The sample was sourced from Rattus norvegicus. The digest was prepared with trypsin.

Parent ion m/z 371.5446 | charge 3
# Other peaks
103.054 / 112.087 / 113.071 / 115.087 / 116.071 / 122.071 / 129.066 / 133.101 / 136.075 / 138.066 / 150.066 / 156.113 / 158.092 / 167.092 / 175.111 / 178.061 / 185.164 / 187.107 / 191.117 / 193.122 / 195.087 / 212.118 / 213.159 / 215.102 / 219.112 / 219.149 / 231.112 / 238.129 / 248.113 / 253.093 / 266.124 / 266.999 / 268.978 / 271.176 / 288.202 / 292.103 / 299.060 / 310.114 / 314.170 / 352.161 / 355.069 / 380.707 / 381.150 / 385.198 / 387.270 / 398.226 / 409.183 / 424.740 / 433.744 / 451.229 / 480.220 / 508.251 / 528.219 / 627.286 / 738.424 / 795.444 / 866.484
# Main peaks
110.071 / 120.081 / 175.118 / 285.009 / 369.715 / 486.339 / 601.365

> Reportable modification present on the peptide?
None to report.

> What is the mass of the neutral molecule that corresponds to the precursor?
By the relation M = (m/z − 1.00728) × 3, M is 1111.612 Da.

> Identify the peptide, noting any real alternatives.
VFAGHDVVLR [confident]

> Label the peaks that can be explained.
y1 +R 175.118; y2 +L 288.202; y3 +V 387.270; y4 +V 486.339; y5 +D 601.365; y6 +H 738.424; y6^2 369.715; y7 +G 795.444; y7^2 398.226; y8 +A 866.484; y8^2 433.744; b6 627.286; y1-17 158.092; y2-17 271.176; y8-18^2 424.740; a2 219.149; internal-AG 129.066; internal-GH-28 167.092; internal-VL-28 185.164; internal-DV-28 187.107; internal-FA-28 191.117; internal-GH 195.087; internal-VL 213.159; internal-DV 215.102; internal-FA 219.112; internal-HD 253.093; internal-AGH 266.124; internal-GHD 310.114; internal-DVV 314.170; internal-HDV 352.161; internal-AGHD 381.150; internal-GHDV 409.183; internal-HDVV 451.229; Imm-H 110.071; Imm-R-17 112.087; Imm-F 120.081

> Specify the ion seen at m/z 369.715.
That peak, m/z 369.715, is y6^2: the last 6 residues (HDVVLR), charge 2+.

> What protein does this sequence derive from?
Alpha-1-B glycoprotein like 1 (A1bgl1, F1LYQ4), residues 388 to 397.